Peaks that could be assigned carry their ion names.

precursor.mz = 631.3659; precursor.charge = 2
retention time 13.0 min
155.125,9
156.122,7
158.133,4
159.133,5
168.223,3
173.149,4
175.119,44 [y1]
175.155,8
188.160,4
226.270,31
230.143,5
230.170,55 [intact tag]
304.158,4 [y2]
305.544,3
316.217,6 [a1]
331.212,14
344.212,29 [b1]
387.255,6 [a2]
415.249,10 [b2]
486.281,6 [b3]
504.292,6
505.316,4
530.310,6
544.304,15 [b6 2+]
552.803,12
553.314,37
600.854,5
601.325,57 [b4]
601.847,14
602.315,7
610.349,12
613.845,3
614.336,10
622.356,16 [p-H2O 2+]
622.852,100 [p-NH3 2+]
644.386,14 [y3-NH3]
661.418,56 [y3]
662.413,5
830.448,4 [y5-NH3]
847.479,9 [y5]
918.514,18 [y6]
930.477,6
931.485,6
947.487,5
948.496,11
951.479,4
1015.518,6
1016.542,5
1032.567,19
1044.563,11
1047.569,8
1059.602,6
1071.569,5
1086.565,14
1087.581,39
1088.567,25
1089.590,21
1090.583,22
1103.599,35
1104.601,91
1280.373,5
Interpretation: [TMT6plex]-NAADK[TMT6plex]ER (prob. 0.95)
PTMs: a TMT 6/10/11-plex tag on the N-terminus and a TMT 6/10/11-plex tag on K5; Mass error: -1.5 ppm; Share of listed intensity explained: 44%; Backbone bonds with an ion: 6 of 6; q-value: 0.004; From protein: Golgi phosphoprotein 3 (GOLPH3, Q9H4A6); Position in protein: 21-27; Organism: Homo sapiens; Residues the ladder does not order: none

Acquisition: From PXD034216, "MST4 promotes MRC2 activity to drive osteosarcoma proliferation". In terms of species, the sample is from Homo sapiens. Peptides were produced with trypsin as the protease. Spectra were recorded on Orbitrap Fusion using HCD fragmentation.